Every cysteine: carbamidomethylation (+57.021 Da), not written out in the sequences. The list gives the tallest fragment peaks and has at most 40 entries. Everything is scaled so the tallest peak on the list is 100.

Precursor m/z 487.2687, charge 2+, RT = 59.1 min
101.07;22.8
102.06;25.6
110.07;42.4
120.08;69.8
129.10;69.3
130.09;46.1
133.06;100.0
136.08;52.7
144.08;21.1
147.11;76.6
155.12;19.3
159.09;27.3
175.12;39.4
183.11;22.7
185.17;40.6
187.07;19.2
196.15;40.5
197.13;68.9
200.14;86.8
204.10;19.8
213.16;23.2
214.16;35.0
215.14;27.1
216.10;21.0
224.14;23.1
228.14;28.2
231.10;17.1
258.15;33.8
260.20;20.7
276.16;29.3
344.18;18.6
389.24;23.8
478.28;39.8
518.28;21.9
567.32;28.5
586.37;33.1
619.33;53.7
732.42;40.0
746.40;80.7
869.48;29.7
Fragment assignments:
y1	175.12
y5	586.37
y6	746.40
b2	228.14
a2	200.14
Possible peptides:
1. NLCANLIR - very likely, 90%
Mods: only the fixed ones | Molecular formula: C40H72N14O12S | Matched intensity: 17% | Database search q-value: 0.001 | Residues the ladder does not order: N1-L2, A4-I7

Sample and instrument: The sample material stems from Candida albicans. The sample: material: isolated mitochondria; extract: FASP trypsin digest. For digestion, trypsin was used. Which instrument and fragmentation? LTQ Orbitrap Elite and HCD.